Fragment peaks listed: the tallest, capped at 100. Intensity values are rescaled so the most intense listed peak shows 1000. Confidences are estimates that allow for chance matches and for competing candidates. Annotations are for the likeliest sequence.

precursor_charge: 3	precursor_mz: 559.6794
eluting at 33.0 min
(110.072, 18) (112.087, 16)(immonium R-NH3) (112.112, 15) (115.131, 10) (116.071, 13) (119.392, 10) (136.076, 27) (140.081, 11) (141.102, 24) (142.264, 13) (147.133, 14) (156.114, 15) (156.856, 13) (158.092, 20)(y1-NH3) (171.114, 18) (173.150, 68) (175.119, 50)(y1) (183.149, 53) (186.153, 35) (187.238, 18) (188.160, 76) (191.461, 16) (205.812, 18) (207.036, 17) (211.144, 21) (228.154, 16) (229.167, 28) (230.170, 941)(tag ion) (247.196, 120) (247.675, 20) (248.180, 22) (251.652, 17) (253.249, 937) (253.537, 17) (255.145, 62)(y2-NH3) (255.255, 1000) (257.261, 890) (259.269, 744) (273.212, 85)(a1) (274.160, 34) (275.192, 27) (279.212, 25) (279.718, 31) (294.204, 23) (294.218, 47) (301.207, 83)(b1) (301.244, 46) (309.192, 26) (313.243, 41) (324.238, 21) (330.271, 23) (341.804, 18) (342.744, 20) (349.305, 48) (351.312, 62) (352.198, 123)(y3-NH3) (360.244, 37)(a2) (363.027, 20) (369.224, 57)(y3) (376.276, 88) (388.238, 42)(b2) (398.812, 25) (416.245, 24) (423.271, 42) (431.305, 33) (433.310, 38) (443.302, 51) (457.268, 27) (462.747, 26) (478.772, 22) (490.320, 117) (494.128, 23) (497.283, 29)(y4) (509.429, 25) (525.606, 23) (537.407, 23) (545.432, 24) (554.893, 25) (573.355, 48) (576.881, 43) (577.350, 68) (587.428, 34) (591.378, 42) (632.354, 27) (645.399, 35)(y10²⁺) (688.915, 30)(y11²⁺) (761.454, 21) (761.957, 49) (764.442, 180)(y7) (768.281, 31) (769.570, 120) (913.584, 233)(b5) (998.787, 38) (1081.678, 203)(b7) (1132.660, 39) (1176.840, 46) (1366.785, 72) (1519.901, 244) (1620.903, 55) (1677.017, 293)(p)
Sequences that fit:
* [+229.1629]-ASPAK[+229.1629]PAVQPPR, fairly confident, 90%
Elemental formula: C70[13C]8H131N19[15N]2O19 | Calculated mass: 1676.0139 Da | Matched intensity: 28% | From protein: Uncharacterized protein (KIW84_073440, A0A9D4VQ33) | Precursor neutral mass: 1676.016 Da | Stretches of unproven order: P3-K5, P6-A7

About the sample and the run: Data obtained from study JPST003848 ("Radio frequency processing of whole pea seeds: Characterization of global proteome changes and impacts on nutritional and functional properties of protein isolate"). The sample was taken from Lathyrus oleraceus subsp. oleraceus. Sample conditions: material: seed protein isolate. The protease used was trypsin. Mass spectrometer: Q Exactive.